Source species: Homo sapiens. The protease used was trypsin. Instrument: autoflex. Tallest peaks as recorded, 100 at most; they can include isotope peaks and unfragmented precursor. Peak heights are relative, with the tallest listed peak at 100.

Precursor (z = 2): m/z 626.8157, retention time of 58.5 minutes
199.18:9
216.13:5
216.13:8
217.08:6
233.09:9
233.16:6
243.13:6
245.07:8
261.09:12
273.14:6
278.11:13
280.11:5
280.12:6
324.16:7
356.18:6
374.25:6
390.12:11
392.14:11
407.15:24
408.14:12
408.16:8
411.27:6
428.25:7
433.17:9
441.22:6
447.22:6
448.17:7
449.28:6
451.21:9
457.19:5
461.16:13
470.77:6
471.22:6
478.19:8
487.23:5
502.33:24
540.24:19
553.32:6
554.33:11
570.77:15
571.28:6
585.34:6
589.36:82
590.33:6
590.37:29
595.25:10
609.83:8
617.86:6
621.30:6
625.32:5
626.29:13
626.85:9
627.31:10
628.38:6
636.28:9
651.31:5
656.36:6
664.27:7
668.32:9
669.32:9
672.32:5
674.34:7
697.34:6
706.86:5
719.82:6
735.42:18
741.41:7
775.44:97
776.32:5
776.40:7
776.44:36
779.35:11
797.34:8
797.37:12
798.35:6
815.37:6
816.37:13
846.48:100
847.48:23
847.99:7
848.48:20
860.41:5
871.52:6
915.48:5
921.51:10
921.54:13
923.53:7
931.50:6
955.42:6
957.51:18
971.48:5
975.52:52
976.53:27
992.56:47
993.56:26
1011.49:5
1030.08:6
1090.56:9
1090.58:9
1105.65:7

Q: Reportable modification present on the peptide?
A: No, none.

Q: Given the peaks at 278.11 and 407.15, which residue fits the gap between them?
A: A difference of 129.04 is observed; it matches glutamate (E), residue mass 129.04.

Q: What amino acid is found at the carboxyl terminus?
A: Arginine [R].

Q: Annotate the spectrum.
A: 261.09 [b2-NH3], 278.11 [b2], 390.12 [b3-NH3], 407.15 [b3], 461.16 [b4-NH3], 478.19 [b4], 502.33 [y4], 589.36 [y5], 590.37 [y5 isotope], 636.28 [a5], 664.27 [b5], 775.44 [y6], 776.44 [y6 isotope], 846.48 [y7], 847.48 [y7 isotope], 848.48 [y7 2nd isotope], 957.51 [y8-H2O], 975.52 [y8], 976.53 [y8 isotope]

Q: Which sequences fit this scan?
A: YNEAWSTLLR
Probability: 99%
Lower-ranked matches: n/a

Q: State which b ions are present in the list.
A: b2, b3, b4 and b5.

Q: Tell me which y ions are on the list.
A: y4, y5, y6, y7 and y8.

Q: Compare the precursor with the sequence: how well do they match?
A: The calculated value is m/z 626.8197, and the resulting error is -6.3 ppm.

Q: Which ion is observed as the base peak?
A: m/z 846.48 corresponds to y7, i.e. the last 7 residues (AWSTLLR), charge 1+.